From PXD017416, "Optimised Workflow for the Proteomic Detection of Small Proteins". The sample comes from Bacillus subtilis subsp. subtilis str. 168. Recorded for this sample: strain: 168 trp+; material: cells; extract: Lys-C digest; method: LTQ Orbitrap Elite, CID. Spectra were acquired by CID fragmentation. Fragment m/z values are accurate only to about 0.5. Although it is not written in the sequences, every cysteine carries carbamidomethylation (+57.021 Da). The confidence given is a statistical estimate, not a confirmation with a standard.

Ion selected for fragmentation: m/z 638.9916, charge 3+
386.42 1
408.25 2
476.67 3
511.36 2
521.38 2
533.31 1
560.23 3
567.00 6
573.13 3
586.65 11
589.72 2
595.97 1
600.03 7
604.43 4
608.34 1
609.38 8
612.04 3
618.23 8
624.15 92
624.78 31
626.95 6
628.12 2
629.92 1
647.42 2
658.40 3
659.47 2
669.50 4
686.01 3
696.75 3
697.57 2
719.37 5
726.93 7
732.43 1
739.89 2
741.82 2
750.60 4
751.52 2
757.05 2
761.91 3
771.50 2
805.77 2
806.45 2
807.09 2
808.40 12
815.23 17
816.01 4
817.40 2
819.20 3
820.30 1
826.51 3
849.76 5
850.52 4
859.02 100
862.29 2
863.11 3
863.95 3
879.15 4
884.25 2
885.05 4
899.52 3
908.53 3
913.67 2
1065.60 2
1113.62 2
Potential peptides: {"VVTYDFARLMDGATEVK": 0.99}
Modifications: none
Formula: C85H135N21O27S
Monoisotopic mass: 1913.9557 Da
Precursor mass error: -1.4 ppm
Backbone bonds with an ion: 9 of 16
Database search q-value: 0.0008
Source protein: Isocitrate dehydrogenase [NADP] (icd, P39126)
Species: Bacillus subtilis
Measured neutral mass: 1913.953 Da
Assigned peaks: y(6) = 604.43, y(12)(2+) = 669.50, y(7) = 719.37, y(13)(2+) = 726.93, y(14)(2+) = 808.40, y(15)(2+) = 859.02, b(16)(2+) = 885.05, y(16)(2+) = 908.53, b(9) = 1065.60